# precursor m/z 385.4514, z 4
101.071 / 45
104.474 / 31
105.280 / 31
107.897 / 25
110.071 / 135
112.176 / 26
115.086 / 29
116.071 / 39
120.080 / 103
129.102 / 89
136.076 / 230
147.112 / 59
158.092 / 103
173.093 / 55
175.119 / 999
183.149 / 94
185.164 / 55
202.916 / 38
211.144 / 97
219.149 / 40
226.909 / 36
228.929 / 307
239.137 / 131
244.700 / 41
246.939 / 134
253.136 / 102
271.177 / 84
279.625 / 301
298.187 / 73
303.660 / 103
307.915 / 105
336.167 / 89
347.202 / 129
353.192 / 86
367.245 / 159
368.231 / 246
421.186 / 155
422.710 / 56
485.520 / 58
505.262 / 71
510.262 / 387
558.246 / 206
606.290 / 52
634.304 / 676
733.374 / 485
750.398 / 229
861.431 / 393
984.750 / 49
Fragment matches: y1 = 175.119 | y3 = 347.202 | y4 = 510.262 | b4 = 505.262 | b4²⁺ = 253.136 | b5 = 634.304 | b6 = 733.374 | b7 = 861.431 | y1-NH3 = 158.092 | b7-NH3²⁺ = 422.710 | int. AT = 173.093 | imm(Q) = 101.071 | imm(H) = 110.071 | imm(Y) = 136.076
Top hit: RNPHEVQPAYATR
Probability: 99%
Runners-up: n/a
Bonds covered: 7 of 12
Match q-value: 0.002
Residues whose order the peaks leave open: R1-H4, P8-A9, A11-T12

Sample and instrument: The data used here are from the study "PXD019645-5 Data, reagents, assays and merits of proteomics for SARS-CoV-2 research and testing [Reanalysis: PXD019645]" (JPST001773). Deep-scale proteomes of cell line models used in SARS-CoV-2 research (Calu-3, Caco-2, ACE2-transfected A549, Vero E6) and proteome changes upon viral infection of Vero E6 cells, reanalysed here. The digestion used trypsin. Measured on Orbitrap Fusion Lumos.